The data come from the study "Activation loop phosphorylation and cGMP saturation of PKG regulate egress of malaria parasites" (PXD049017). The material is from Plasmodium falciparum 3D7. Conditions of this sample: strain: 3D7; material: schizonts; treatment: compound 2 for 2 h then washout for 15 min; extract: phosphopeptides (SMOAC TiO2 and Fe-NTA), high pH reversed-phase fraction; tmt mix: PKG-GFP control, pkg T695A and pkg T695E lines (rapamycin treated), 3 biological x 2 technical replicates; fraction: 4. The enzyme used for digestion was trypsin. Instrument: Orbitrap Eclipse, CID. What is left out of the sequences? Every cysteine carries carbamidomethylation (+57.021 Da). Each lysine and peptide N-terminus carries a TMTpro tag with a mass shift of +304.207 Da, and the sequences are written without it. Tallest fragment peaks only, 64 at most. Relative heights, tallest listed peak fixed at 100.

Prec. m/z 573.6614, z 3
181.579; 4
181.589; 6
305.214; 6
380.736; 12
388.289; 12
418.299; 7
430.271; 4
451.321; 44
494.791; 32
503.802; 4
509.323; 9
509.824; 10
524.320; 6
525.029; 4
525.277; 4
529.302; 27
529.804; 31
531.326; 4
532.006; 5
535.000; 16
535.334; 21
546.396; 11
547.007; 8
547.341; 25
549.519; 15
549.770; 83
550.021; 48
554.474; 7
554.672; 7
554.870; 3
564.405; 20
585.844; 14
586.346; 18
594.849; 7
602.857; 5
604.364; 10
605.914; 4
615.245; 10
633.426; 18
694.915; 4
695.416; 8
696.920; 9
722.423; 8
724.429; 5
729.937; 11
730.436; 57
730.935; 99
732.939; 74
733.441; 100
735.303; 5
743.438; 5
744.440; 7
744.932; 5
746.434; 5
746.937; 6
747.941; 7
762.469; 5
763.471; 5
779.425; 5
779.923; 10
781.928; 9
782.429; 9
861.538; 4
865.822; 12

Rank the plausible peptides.
LGERVES(ph)LK, probability 99%

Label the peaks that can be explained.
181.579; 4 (?)
181.589; 6 (?)
305.214; 6 (intact tag)
380.736; 12 (b4^2+)
388.289; 12 (?)
418.299; 7 (b1)
430.271; 4 (b5^2+)
451.321; 44 (y1)
494.791; 32 (b6^2+)
503.802; 4 (?)
509.323; 9 (y6-H3PO4^2+)
509.824; 10 (y6-H3PO4^2+ isotope)
524.320; 6 (?)
525.029; 4 (?)
525.277; 4 (?)
529.302; 27 (b7-H3PO4^2+)
529.804; 31 (b7-H3PO4^2+ isotope)
531.326; 4 (?)
532.006; 5 (?)
535.000; 16 (?)
535.334; 21 (?)
546.396; 11 (y2-H2O)
547.007; 8 (?)
547.341; 25 (?)
549.519; 15 (?)
549.770; 83 (?)
550.021; 48 (?)
554.474; 7 (?)
554.672; 7 (?)
554.870; 3 (?)
564.405; 20 (y2)
585.844; 14 (b8-H3PO4^2+)
586.346; 18 (b8-H3PO4^2+ isotope)
594.849; 7 (?)
602.857; 5 (?)
604.364; 10 (b3)
605.914; 4 (?)
615.245; 10 (?)
633.426; 18 (y3-H3PO4)
694.915; 4 (?)
695.416; 8 (?)
696.920; 9 (?)
722.423; 8 (?)
724.429; 5 (?)
729.937; 11 (?)
730.436; 57 (?)
730.935; 99 (?)
732.939; 74 (?)
733.441; 100 (?)
735.303; 5 (?)
743.438; 5 (b4-NH3)
744.440; 7 (?)
744.932; 5 (?)
746.434; 5 (?)
746.937; 6 (?)
747.941; 7 (?)
762.469; 5 (y4-H3PO4)
763.471; 5 (?)
779.425; 5 (?)
779.923; 10 (?)
781.928; 9 (?)
782.429; 9 (?)
861.538; 4 (y5-H3PO4)
865.822; 12 (?)